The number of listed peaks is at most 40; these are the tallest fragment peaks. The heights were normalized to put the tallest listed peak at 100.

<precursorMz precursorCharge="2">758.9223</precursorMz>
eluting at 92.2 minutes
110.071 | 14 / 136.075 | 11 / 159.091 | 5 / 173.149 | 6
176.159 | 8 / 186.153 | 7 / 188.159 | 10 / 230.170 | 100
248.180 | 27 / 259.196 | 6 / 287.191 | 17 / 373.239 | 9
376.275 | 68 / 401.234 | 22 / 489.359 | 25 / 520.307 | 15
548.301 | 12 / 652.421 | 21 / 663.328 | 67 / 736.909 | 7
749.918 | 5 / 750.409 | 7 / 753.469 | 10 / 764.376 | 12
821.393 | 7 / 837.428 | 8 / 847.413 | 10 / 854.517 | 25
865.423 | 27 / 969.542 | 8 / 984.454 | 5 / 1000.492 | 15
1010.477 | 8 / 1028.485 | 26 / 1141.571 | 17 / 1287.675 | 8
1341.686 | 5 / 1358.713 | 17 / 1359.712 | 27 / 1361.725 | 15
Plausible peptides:
  (tmt)-GNFDTTYIK(tmt) [firm]
Modified residues: a TMT 6/10/11-plex tag on the N-terminus and a TMT 6/10/11-plex tag on K9
Chemical formula: C64[13C]8H111N13[15N]2O20
Theoretical neutral mass: 1515.8339 Da
Mass error: -2.5 ppm
Share of listed intensity explained: 77%
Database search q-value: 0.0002
Organism: Mus musculus
Observed mass: 1515.830 Da
Peak annotations: y1 376.275, y2 489.359, y3 652.421, y4 753.469, y5 854.517, y6 969.542, b1 287.191, b2 401.234, b3 548.301, b4 663.328, b5 764.376, b6 865.423, b7 1028.485, b8 1141.571, b6-H2O 847.413, b7-H2O 1010.477, a1 259.196, a2 373.239, a3 520.307, a6 837.428, a7 1000.492, precursor-H2O^2 749.918, precursor-NH3^2 750.409, imm(Y) 136.075, intact tag 230.170

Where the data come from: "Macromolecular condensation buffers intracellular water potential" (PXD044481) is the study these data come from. Species: Mus musculus. Sample details: material: primary lung fibroblasts; tmt channels: control, hypoosmotic, hyperosmotic, low temperature, high temperature (duplicates) mixed in one run. Protein cleavage by trypsin. Mass spectrometer: Q Exactive. Fragmentation method: HCD.